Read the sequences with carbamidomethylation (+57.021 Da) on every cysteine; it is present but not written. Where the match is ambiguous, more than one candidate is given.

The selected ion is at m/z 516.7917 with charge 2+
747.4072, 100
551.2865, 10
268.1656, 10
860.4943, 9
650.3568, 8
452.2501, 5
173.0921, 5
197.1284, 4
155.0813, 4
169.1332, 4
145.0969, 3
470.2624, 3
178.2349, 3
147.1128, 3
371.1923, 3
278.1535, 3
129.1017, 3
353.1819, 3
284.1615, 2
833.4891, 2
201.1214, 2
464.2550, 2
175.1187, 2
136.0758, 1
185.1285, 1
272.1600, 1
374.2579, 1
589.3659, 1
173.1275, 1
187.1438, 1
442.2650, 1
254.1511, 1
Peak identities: 147.1128 [y1], 278.1535 [y2], 464.2550 [y4], 551.2865 [y5], 650.3568 [y6], 747.4072 [y7], 860.4943 [y8], 173.0921 [b2], 129.1017 [y1-H2O], 155.0813 [b2-H2O], 268.1656 [b3-H2O], 145.0969 [a2], 169.1332 [int. PV-CO], 197.1284 [int. PV], 284.1615 [int. PVS], 371.1923 [int. PVSS], 470.2624 [int. PVSSV]
Best hit: ATLPVSSVMK [near certain]
Chemical formula: C45H81N11O14S; Mass error: +0.3 ppm; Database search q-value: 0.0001; Neutral mass: 1031.569 Da

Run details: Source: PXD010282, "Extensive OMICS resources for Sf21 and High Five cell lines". The study's record names Spodoptera frugiperda and Trichoplusia ni. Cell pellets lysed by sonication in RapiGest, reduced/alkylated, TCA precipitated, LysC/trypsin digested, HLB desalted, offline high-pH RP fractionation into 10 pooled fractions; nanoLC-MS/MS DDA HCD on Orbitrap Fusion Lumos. Sample conditions: strain: High Five; material: cells; extract: tryptic peptides, high pH reversed-phase prefractionated; method: MaxQuant Andromeda peak list, HCD FTMS. Enzyme used for proteolysis: trypsin. The software merged each recognised isotope cluster into one peak at charge 1.